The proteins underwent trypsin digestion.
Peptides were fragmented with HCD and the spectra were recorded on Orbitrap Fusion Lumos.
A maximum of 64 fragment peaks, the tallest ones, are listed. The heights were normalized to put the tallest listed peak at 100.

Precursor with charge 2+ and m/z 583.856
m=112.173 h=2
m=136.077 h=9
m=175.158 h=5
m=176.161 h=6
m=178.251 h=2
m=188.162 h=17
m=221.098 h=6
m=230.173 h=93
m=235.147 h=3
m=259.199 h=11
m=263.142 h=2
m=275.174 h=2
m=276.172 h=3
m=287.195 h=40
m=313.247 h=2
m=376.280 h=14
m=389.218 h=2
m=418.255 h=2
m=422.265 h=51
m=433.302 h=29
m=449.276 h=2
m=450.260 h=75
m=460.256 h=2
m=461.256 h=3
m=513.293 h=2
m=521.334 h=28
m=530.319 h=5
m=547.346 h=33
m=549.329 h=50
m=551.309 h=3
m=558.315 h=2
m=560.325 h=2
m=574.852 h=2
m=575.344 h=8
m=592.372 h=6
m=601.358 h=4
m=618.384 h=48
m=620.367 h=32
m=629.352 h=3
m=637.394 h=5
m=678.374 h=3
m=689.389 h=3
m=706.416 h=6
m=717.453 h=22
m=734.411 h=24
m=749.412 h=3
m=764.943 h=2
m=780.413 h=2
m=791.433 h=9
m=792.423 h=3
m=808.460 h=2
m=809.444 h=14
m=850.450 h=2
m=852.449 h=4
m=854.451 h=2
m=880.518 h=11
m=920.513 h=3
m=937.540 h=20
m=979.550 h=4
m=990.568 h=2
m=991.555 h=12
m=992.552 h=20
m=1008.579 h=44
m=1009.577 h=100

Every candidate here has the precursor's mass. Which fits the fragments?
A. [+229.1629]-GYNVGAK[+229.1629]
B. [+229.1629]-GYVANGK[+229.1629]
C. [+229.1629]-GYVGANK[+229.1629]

B
Matched b and y ion counts: 6 for A, 12 for B and 8 for C.

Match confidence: secure
Labelled peaks: intact tag = 230.17 | b2 = 450.26 | a2 = 422.27 | b3 = 549.33 | y4 = 618.38 | b1 = 287.20 | y3 = 547.35 | b4 = 620.37 | y2 = 433.30 | a3 = 521.33 | b5 = 734.41 | y5 = 717.45 | y1 = 376.28 | a1 = 259.20 | y6 = 880.52 | Y immonium = 136.08 | b6 = 791.43 | precursor-NH3²⁺ = 575.34 | a5 = 706.42 | a4 = 592.37 | y3-NH3 = 530.32 | y4-NH3 = 601.36 | internal YV-CO = 235.15 | precursor-H2O²⁺ = 574.85 | internal YV = 263.14